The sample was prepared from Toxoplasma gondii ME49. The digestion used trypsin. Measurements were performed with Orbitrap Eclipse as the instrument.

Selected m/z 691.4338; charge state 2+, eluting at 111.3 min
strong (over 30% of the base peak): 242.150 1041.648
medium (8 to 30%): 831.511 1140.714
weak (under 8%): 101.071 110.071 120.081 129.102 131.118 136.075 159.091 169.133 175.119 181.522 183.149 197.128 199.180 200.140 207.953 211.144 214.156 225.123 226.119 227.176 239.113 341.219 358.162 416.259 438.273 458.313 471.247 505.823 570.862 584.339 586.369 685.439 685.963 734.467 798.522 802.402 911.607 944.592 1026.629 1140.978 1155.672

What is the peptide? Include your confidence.
LQVPIPSVLLFR (99%)

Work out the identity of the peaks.
101.071 Imm-Q
120.081 Imm-F
169.133 int. VP-CO
175.119 y1
183.149 int. PI-CO
197.128 int. VP
211.144 int. PI
214.156 a2
225.123 b2-NH3
242.150 b2
341.219 b3
416.259 y7²⁺
438.273 b4
570.862 y10²⁺
831.511 y7
944.592 y8
1041.648 y9
1140.714 y10
Apparently also in the isolation window: LLEDLIVQGLLR (2+), giving b2 227.176, b4 471.247, y5 586.369, y6 685.439, y7 798.522, y8 911.607, y9 1026.629, y10 1155.672